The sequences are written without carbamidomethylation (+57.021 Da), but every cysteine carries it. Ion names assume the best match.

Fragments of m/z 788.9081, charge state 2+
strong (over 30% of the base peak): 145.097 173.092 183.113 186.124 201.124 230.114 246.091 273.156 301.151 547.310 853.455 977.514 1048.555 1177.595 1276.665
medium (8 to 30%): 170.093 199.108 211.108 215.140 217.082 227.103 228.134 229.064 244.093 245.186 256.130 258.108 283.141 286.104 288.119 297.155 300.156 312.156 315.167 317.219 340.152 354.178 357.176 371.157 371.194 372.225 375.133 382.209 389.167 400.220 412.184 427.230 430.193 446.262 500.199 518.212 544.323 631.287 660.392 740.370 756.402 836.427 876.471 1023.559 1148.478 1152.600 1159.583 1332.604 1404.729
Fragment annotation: [(317.219, "y3 +GKL"), (446.262, "y4 +E"), (547.310, "y5 +T"), (660.392, "y6 +I"), (876.471, "y8 +SE"), (977.514, "y9 +T"), (1048.555, "y10 +A"), (1177.595, "y11 +E"), (1276.665, "y12 +V"), (1404.729, "y14 +GA"), (173.092, "b2 +TA"), (230.114, "b3 +G"), (301.151, "b4 +A"), (400.220, "b5 +V"), (1159.583, "y11-H2O"), (283.141, "b4-H2O"), (382.209, "b5-H2O"), (145.097, "a2"), (273.156, "a4"), (372.225, "a5"), (186.124, "internal GK"), (215.140, "internal IT"), (217.082, "internal SE"), (228.134, "internal GAV"), (288.119, "internal TEG"), (297.155, "internal EGK-H2O"), (300.156, "internal AVE"), (315.167, "internal EGK"), (357.176, "internal GAVE"), (371.194, "internal AVEA"), (389.167, "internal EATS")]
Interpretation: TAGAVEATSEITEGKL (confident, 99%)
PTMs: none; Formula: C66H113N17O27; Theoretical neutral mass: 1575.7992 Da; Error: +1.6 ppm; Cleavages seen: 11 of 15; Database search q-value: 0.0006; From protein: Nop domain-containing protein (nol-58, O45012); Taxon: Caenorhabditis elegans; Neutral mass: 1575.802 Da; Cleavage: one end was not made by the enzyme; Residues the ladder does not order: T1-A2, S9-E10, G14-L16

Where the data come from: Sampled organism(s): Caenorhabditis elegans. Digestion protease: chymotrypsin.